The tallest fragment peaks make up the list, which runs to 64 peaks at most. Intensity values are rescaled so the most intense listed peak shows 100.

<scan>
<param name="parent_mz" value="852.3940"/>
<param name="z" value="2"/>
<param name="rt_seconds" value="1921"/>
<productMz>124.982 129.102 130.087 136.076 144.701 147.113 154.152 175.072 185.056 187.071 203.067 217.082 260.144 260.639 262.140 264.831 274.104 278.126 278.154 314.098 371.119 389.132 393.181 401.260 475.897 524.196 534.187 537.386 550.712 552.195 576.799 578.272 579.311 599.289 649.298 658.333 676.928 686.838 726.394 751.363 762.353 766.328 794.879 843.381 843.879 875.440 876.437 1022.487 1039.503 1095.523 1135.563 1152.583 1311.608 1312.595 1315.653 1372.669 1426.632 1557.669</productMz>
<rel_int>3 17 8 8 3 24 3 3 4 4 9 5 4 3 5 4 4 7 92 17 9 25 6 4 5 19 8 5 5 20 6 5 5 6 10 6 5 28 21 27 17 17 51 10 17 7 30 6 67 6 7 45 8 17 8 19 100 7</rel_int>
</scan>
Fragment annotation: 147.113 y1+ | 278.154 y2+ | 393.181 y3+ | 649.298 y6+ | 876.437 y8+ | 1039.503 y9+ | 1152.583 y10+ | 576.799 y10++ | 1315.653 y11+ | 658.333 y11++ | 1372.669 y12+ | 686.838 y12++ | 751.363 y13++ | 794.879 y14++ | 203.067 b2+ | 389.132 b4+ | 552.195 b5+ | 1311.608 b12+ | 1426.632 b13+ | 1557.669 b14+ | 129.102 y1-H2O+ | 130.087 y1-NH3+ | 260.144 y2-H2O+ | 1022.487 y9-NH3+ | 1135.563 y10-NH3+ | 185.056 b2-H2O+ | 314.098 b3-H2O+ | 371.119 b4-H2O+ | 534.187 b5-H2O+ | 175.072 a2+ | 843.381 prec-H2O++ | 843.879 prec-NH3++ | 187.071 internal-EG | 217.082 internal-SE | 274.104 internal-SEG | 136.076 immonium Y
Proposed peptide: DSEGYIYARGAQDMK - 0.99
Theoretical neutral mass: 1702.7621 Da; Share of listed intensity explained: 81%; Precursor neutral mass: 1702.773 Da; Order taken from the database: A8-R9, G10-Q12

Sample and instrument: The sample material stems from Homo sapiens. Enzyme: trypsin. Tandem mass spectra were obtained by HCD.